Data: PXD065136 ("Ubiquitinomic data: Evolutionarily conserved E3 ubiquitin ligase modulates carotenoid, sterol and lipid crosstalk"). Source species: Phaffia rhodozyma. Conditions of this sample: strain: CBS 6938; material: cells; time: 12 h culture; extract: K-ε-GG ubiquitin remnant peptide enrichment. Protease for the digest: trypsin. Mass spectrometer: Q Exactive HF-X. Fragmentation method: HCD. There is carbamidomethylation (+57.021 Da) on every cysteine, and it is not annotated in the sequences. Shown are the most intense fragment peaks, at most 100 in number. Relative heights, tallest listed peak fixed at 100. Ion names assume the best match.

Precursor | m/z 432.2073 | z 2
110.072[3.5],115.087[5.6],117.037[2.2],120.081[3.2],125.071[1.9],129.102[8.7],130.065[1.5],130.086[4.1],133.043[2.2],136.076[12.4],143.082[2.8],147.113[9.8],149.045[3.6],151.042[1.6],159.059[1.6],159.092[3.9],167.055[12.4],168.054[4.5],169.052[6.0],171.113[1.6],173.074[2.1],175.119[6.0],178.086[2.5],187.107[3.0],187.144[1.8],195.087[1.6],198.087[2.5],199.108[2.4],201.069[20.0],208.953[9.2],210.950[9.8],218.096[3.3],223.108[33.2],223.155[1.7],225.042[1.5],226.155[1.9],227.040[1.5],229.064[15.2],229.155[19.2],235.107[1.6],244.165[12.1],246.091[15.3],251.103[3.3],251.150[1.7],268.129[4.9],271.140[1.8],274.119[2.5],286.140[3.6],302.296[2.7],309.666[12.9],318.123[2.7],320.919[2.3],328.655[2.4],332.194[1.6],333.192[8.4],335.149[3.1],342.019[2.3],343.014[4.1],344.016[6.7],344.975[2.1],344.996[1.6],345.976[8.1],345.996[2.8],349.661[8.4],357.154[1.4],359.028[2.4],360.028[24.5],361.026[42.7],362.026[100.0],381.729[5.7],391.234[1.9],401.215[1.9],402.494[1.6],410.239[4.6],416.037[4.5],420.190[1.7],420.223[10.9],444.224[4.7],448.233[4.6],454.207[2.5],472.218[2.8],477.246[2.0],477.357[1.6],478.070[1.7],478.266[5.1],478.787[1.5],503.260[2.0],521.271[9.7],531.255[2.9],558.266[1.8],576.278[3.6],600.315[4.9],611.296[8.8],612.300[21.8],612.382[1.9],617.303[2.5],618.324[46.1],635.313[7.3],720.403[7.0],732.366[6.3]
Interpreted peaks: 147.113 -> y1+ +K | 333.192 -> y2+ +W | 420.223 -> y3+ +S | 521.271 -> y4+ +T | 618.324 -> y5+ +P | 309.666 -> y5++ | 732.366 -> y6+ +N | 246.091 -> b2+ +MN | 129.102 -> y1-H2O+ | 130.086 -> y1-NH3+ | 503.260 -> y4-H2O+ | 600.315 -> y5-H2O+ | 229.064 -> b2-NH3+ | 218.096 -> a2+ | 268.129 -> int. PTS-H2O | 286.140 -> int. PTS | 472.218 -> int. PTSW | 159.092 -> imm W
ID: MNPTSWK
Conf.: 99%
PTMs: none
Formula: C38H58N10O11S
Mass error: -0.8 ppm
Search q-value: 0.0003
Neutral mass: 862.400 Da
Stretches of unproven order: none